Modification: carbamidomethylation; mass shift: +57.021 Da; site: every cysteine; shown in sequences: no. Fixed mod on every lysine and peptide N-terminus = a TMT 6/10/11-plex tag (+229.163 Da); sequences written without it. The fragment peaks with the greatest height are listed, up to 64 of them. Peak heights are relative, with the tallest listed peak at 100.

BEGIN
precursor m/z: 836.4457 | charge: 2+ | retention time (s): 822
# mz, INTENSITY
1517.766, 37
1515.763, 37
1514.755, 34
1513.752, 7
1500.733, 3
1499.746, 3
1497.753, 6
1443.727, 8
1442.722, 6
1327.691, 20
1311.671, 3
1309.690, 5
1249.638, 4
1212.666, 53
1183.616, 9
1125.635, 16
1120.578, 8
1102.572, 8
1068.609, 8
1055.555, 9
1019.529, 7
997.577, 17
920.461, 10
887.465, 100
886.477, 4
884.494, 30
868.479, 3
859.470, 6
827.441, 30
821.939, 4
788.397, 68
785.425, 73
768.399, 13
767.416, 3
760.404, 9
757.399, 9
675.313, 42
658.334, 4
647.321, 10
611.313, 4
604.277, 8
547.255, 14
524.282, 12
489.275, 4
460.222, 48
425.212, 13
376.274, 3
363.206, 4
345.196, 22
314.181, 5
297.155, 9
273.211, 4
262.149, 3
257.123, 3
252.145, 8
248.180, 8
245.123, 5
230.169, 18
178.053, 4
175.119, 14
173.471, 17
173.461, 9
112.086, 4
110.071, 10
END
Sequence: DDSGAIVPAQQVSR, 99%
Chemical formula: C67[13C]4H119N20[15N]O25; Theoretical neutral mass: 1670.8791 Da; Precursor error: -1.3 ppm; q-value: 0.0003; Measured neutral mass: 1670.877 Da
Marked peaks: b7 = 887.465, y7 = 785.425, b6 = 788.397, y12 = 1212.666, b2 = 460.222, b5 = 675.313, prec-H2O 2+ = 827.441, y8 = 884.494, b1 = 345.196, y13 = 1327.691, intact tag = 230.169, y9 = 997.577, y11 = 1125.635, y1 = 175.119, b3 = 547.255, y7-NH3 = 768.399, int(PAQQ) = 425.212, int(PAQQV) = 524.282, a5 = 647.321, b9 = 1055.555, int(PAQ) = 297.155, a6 = 760.404, b10 = 1183.616, b4 = 604.277, y10 = 1068.609, a7 = 859.470, y13-H2O = 1309.690, y2-NH3 = 245.123, imm(R-NH3) = 112.086, int(PAQQVS) = 611.313, y4 = 489.275, y2 = 262.149, int(QQ) = 257.123, y7-H2O = 767.416, b11 = 1311.671

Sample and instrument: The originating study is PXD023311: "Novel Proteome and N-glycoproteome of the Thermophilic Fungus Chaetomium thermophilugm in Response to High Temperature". The biological material was derived from Thermochaetoides thermophila. Conditions of this sample: strain: CGMCC 3.17990; material: mycelium; medium: CCM medium; time: 3 days growth; temperature: 30, 50 and 55 °C mixed in one TMT set; fraction: 7. Enzyme used for proteolysis: trypsin. The peptide ions were fragmented by HCD; the mass spectrometer was Q Exactive Plus.